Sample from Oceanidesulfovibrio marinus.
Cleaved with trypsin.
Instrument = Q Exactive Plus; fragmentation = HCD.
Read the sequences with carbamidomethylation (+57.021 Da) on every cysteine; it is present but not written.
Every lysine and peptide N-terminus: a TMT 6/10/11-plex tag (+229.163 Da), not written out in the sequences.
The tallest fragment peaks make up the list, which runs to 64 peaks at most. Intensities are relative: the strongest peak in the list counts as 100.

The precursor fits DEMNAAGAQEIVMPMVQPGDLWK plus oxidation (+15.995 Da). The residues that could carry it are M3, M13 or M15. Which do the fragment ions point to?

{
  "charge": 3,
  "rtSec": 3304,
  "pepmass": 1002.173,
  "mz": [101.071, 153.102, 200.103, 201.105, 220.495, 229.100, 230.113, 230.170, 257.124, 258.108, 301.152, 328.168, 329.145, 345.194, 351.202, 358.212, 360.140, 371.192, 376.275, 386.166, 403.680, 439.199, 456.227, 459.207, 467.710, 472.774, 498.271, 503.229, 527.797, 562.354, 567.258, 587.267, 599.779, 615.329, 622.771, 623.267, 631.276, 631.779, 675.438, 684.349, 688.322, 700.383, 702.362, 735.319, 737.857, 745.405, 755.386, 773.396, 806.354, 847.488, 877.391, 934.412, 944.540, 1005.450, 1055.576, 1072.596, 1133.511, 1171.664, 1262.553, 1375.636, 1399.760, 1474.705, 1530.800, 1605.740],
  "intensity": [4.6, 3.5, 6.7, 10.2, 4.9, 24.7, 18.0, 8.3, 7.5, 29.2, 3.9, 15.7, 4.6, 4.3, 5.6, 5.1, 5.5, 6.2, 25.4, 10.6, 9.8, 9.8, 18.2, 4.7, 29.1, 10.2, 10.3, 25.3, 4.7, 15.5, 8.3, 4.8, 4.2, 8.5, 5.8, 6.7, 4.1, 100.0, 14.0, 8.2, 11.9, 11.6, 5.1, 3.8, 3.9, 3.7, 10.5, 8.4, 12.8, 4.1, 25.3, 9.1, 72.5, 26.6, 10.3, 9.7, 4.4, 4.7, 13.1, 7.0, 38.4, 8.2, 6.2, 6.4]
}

The answer is M3, corresponding to DEM[+15.9949]NAAGAQEIVMPMVQPGDLWK. The fragment evidence, b6 at 877.391, b8 at 1005.450 and b10 at 1262.553, agrees with M3 but not with M13. The observation of b6 at 877.391, b8 at 1005.450 and y10 at 1399.760 is consistent with M3 and inconsistent with M15.

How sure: very high, 99%
Ions assigned: imm(Q) at 101.071, internal AQ at 200.103, internal MP-CO at 201.105, internal MP at 229.100, internal QE-CO at 230.113, tag ion at 230.170, internal NAA at 257.124, internal QE at 258.108, internal VMP at 328.168, internal AQE at 329.145, b1 at 345.194, internal MPM at 360.140, internal QEI at 371.192, y1 at 376.275, internal GAQE at 386.166, b2-H2O at 456.227, internal VMPM at 459.207, y6^2+ at 472.774, y7-H2O^2+ at 527.797, y2 at 562.354, y3 at 675.438, y10^2+ at 700.383, b4 at 735.319, b5 at 806.354, y5 at 847.488, b6 at 877.391, b7 at 934.412, y6 at 944.540, b8 at 1005.450, y7-NH3 at 1055.576, y7 at 1072.596, b9 at 1133.511, y8 at 1171.664, b10 at 1262.553, b11 at 1375.636, y10 at 1399.760, b12 at 1474.705, y11 at 1530.800, b13 at 1605.740